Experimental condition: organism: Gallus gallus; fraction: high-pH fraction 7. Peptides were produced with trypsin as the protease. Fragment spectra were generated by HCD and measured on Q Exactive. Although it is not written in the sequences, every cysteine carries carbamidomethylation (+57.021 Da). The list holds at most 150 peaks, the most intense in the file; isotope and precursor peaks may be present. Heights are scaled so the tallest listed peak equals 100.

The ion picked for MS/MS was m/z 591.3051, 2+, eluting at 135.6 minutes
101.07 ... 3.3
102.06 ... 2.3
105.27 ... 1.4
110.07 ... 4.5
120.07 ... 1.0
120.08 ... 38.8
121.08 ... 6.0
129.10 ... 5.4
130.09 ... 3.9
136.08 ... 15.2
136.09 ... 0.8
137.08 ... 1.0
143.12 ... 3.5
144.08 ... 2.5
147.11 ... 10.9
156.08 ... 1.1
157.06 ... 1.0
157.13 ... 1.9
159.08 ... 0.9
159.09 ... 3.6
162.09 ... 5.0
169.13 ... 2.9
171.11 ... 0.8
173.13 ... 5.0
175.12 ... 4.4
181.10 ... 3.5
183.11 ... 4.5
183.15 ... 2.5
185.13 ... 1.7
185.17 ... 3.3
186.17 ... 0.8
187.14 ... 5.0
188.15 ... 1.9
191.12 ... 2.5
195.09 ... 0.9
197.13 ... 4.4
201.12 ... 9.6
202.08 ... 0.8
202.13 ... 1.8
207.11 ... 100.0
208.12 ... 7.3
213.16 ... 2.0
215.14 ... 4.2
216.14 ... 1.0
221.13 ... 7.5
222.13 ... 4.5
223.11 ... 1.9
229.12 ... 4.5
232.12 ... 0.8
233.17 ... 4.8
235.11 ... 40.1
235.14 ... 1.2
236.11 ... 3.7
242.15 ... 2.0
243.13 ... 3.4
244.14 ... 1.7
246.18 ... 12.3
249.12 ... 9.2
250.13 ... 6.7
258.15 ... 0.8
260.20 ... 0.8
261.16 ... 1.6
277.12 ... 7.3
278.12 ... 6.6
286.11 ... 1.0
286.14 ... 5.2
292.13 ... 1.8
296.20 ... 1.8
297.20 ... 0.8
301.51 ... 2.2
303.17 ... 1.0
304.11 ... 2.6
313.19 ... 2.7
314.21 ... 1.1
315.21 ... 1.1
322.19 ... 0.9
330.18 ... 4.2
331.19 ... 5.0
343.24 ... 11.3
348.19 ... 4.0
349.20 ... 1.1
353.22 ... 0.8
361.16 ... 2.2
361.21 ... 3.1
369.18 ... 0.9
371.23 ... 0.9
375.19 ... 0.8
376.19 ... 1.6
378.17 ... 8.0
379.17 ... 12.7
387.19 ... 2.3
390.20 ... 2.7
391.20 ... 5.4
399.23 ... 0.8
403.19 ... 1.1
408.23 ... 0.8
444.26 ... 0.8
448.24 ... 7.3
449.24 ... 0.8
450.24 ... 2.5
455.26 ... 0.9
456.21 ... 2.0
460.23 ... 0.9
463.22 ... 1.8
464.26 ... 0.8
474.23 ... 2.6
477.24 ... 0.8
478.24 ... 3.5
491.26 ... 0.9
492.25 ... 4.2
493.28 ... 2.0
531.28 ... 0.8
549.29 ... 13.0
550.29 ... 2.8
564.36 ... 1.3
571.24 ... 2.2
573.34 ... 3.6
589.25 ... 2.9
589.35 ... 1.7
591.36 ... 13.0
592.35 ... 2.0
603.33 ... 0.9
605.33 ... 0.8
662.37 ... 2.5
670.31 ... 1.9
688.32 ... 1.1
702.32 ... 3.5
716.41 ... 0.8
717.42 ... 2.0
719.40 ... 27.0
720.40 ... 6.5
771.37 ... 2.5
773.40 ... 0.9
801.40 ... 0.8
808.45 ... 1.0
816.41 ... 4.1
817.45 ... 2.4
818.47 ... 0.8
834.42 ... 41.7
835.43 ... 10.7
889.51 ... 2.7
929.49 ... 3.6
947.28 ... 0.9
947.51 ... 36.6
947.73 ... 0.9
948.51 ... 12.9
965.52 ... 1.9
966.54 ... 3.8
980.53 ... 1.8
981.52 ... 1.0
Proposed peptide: SFLDGLTSDVK 99%
PTMs: none; Formula: C52H84N12O19; Calculated mass: 1180.5976 Da; Precursor error: -1.6 ppm; Bonds covered: 9 of 10; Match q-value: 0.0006; Protein match: Nuclear pore complex protein (NUP107, A0A8V0YN32); Species: Gallus gallus; Neutral mass: 1180.596 Da; Order not fixed by the main ion series: S1-F2
Peak assignments:
ion	m/z
Imm-F	120.08
Imm-F+i	121.08
y1-H2O	129.10
y1-NH3	130.09
internal GL-CO	143.12
y1	147.11
internal GL	171.11
internal LT-CO	187.14
internal LT-H2O	197.13
internal LD-CO	201.12
internal LD-CO+i	202.13
a2	207.11
a2+i	208.12
internal LT	215.14
internal LT+i	216.14
internal LD	229.12
internal FL-CO	233.17
b2	235.11
b2+i	236.11
y2	246.18
internal FL	261.16
internal TSD-H2O	286.11
internal LDG	286.14
internal TSD	304.11
b3-H2O	330.18
b3	348.19
b3+i	349.20
y3	361.21
internal FLD	376.19
internal LDGL	399.23
y4	448.24
y4+i	449.24
b4	463.22
y5-H2O	531.28
y5	549.29
y5+i	550.29
y6	662.37
y7	719.40
y7+i	720.40
y8-H2O	816.41
y8	834.42
y8+i	835.43
y9-H2O	929.49
y9	947.51
y9+i	948.51